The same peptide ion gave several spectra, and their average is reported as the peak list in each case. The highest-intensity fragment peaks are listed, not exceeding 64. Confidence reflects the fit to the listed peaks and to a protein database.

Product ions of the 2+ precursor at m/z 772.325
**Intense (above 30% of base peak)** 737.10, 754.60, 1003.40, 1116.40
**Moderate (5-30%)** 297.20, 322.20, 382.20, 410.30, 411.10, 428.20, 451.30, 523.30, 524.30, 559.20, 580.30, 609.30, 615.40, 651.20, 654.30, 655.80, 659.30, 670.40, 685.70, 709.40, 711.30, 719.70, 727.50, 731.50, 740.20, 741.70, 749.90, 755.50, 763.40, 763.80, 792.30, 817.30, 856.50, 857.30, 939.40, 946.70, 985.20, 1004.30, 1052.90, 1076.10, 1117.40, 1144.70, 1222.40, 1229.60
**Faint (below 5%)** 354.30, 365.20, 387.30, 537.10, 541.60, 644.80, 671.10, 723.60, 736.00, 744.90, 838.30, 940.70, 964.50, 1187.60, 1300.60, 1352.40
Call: ENALIM(+15.99)M(+15.99)EEEM(+15.99)R [99%]
Formula: C60H102N16O25S3; Explained intensity: 50%; Bonds covered: 9 of 11; Source protein: Myosin-52 (myo52, O94477); Location: 998-1009; Protein's organism: Schizosaccharomyces pombe; Stretches of unproven order: E1-N2, M11-R12
Assignments: 322.20 y2 +M(+15.99)R, 451.30 y3 +E, 580.30 y4 +E, 709.40 y5 +E, 856.50 y6 +M(+15.99), 1003.40 y7 +M(+15.99), 1116.40 y8 +I, 1229.60 y9 +L, 615.40 y9(2+), 1300.60 y10 +A, 651.20 y10(2+), 428.20 b4, 964.50 b8, 838.30 y6-H2O, 297.20 b3-H2O, 410.30 b4-H2O, 523.30 b5-H2O, 670.40 b6-H2O, 763.40 precursor-H2O(2+), 411.10 b4-H2O 13C, 1004.30 y7 13C, 1117.40 y8 13C

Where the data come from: The sample under study is from Schizosaccharomyces pombe. The method of fragmentation was CID. Fragment tolerance: 0.5 m/z.